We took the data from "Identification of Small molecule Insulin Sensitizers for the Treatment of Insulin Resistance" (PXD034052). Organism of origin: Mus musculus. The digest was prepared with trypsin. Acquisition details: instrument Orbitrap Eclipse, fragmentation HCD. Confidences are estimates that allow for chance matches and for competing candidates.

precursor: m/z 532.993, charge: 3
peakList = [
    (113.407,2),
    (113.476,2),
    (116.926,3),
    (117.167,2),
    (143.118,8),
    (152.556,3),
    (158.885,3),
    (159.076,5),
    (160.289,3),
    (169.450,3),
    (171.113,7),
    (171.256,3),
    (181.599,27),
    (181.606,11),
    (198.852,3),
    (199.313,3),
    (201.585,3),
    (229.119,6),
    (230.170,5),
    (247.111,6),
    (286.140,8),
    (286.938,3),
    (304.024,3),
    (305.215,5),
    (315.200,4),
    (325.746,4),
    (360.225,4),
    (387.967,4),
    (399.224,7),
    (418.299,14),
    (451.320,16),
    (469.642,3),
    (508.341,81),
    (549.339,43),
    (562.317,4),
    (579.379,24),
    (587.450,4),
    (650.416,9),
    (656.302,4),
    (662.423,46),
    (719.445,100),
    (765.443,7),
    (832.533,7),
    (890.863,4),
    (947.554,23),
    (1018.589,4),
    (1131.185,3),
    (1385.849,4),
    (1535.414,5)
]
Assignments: 451.320 -> y1 | 508.341 -> y2 | 579.379 -> y3 | 650.416 -> y4 | 765.443 -> y5 | 418.299 -> b1 | 549.339 -> b2 | 662.423 -> b3 | 719.445 -> b4 | 832.533 -> b5 | 947.554 -> b6 | 1018.589 -> b7 | 143.118 -> int(LG-CO) | 171.113 -> int(LG) | 229.119 -> int(LD) | 286.140 -> int(GLD) | 399.224 -> int(LGLD) | 305.215 -> whole tag
Peptide call: [TMTpro]-LMLGLDAAGK[TMTpro], probability 99%
Chemical formula: C59[13C]14H127N13[15N]4O19S
Theoretical neutral mass: 1595.9566 Da
Intensity explained: 75%
Protein's organism: Mus musculus
Cleavage: one end was not made by the enzyme
Residues the ladder does not order: none